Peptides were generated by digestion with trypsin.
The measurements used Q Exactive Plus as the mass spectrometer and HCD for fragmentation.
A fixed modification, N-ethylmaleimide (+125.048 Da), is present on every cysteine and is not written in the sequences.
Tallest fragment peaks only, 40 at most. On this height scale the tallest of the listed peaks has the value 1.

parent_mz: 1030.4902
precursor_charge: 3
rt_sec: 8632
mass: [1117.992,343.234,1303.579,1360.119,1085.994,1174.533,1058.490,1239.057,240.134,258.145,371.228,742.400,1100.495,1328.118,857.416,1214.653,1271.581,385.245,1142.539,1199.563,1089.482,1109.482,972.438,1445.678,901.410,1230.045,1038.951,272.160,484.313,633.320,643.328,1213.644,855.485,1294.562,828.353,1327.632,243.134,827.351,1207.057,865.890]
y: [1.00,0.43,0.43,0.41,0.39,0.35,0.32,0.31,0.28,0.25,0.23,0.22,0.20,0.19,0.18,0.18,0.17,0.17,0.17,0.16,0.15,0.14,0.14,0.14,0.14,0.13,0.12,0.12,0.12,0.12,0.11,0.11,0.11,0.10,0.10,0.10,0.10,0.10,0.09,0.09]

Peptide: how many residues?
Length: 27 residues.

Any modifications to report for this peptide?
Reportable modification: yes; oxidation on M11 and oxidation on M15.

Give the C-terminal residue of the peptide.
Arginine, written R.

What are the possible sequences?
VTGILEEIGTM[+15.9949]QAQM[+15.9949]QQVQDSHSELER, 99%

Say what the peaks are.
240.134	b3-H2O
243.134	internal LE
258.145	b3
272.160	internal TGI
343.234	a4
371.228	b4
385.245	internal TGIL
484.313	b5
633.320	y5
742.400	b7
855.485	b8
857.416	y7
865.890	y14^2+
901.410	y15^2+
972.438	y8
1038.951	y17^2+
1085.994	y19-CH4SO^2+
1089.482	y18^2+
1100.495	y9
1109.482	y19-NH3^2+
1117.992	y19^2+
1142.539	y20-CH4SO^2+
1174.533	y20^2+
1199.563	y10
1207.057	y21-CH4SO^2+
1230.045	y21-H2O^2+
1239.057	y21^2+
1271.581	y22-CH4SO^2+
1294.562	y22-H2O^2+
1303.579	y22^2+
1327.632	y11
1328.118	y23-CH4SO^2+
1360.119	y23^2+

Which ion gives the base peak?
Peak at m/z 1117.992, assigned y19^2+: the last 19 residues (GTMQAQMQQVQDSHSELER), charge 2+.

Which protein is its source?
Golgin-245 (Golgin245, Q9W1R3), residues 818 to 844.